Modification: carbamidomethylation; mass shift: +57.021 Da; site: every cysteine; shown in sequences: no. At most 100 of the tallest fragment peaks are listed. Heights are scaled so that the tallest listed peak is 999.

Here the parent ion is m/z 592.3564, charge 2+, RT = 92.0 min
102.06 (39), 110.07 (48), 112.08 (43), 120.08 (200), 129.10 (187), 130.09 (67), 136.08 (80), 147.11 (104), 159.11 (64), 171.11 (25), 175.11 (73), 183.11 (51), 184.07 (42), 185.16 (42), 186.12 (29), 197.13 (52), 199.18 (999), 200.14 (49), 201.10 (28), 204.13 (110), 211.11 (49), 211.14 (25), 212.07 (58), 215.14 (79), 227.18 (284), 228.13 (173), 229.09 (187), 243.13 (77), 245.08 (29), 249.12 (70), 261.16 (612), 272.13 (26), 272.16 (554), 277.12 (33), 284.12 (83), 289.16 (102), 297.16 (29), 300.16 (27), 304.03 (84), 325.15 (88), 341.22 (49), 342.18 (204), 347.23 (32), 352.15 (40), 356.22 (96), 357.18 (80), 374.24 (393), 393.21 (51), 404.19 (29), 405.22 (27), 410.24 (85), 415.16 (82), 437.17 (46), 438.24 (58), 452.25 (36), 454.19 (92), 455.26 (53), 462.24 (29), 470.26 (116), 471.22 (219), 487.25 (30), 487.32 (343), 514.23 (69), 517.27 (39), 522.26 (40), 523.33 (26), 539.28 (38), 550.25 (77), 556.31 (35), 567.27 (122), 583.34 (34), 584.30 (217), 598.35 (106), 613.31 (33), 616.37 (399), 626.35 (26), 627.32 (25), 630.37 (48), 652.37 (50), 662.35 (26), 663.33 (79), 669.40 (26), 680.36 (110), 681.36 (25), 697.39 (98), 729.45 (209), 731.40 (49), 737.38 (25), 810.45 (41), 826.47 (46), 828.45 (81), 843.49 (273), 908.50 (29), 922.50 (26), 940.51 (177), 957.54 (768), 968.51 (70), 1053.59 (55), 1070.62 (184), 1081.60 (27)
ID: ILNNLELIGGK
Chance of being right: 99%
Could also be: -
PTMs: none
Elemental formula: C53H94N14O16
Calculated monoisotopic mass: 1182.6972 Da
Precursor mass error: +0.9 ppm
Explained intensity: 65%
Backbone bonds with an ion: 10 of 10
Protein match: site-specific DNA-methyltransferase (adenine-specific) (HCBAA847_2281, A0AAI8MQF9)
Taxon: Helicobacter cinaedi
Observed mass: 1182.698 Da
Peak annotations: 102.06 is imm E, 129.10 is y1-H2O, 130.09 is y1-NH3, 147.11 is y1, 171.11 is int(IG), 186.12 is y2-H2O, 199.18 is a2, 200.14 is int(LN-CO), 201.10 is int(NN-CO), 204.13 is y2, 215.14 is int(LE-CO), 227.18 is b2, 228.13 is int(LN), 229.09 is int(NN), 243.13 is int(LE), 261.16 is y3, 341.22 is b3, 342.18 is int(LNN), 356.22 is int(LEL), 357.18 is int(NLE), 374.24 is y4, 438.24 is b4-NH3, 455.26 is b4, 470.26 is int(NLEL), 471.22 is int(NNLE), 487.32 is y5, 598.35 is y6-H2O, 616.37 is y6, 669.40 is a6, 680.36 is b6-NH3, 697.39 is b6, 729.45 is y7, 826.47 is y8-NH3, 843.49 is y8, 940.51 is y9-NH3, 957.54 is y9, 1053.59 is y10-NH3, 1070.62 is y10

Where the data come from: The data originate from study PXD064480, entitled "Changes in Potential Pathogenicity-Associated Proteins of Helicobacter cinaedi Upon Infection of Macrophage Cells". The sample material stems from Helicobacter cinaedi CCUG 18818 = ATCC BAA-847. The sample: strain: ATCC BAA-847. Digest: trypsin. Analysis was carried out on Q Exactive HF.